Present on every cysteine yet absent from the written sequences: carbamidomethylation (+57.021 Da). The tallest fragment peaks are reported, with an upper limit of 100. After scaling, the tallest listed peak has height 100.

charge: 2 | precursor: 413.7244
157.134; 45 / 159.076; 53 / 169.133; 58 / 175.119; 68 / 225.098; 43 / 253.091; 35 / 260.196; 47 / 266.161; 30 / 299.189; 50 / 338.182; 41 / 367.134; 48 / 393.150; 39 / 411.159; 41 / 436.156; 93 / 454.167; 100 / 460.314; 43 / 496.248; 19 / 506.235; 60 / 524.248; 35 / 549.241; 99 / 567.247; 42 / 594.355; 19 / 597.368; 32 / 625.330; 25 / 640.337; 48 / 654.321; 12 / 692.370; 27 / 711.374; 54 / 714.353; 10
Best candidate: [Carbamyl]-ADHSLLK
Reliability: 90%
Not ruled out: none
Mods: carbamylation on the N-terminus
Precursor mass error: -0.3 ppm
Intensity explained: 51%
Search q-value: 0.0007
Neutral mass: 825.434 Da
Peak assignments: 225.10 is HS internal, 253.09 is DH internal, 260.20 is y2, 299.19 is y5++, 338.18 is HSL internal, 367.13 is b3, 436.16 is b4-H2O, 454.17 is b4, 460.31 is y4, 549.24 is b5-H2O, 567.25 is b5, 597.37 is y5

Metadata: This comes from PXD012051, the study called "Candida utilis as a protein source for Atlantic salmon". Sample species: Salmo salar. Sample conditions: material: blood plasma. Digestion enzyme: trypsin. Instrument = Q Exactive.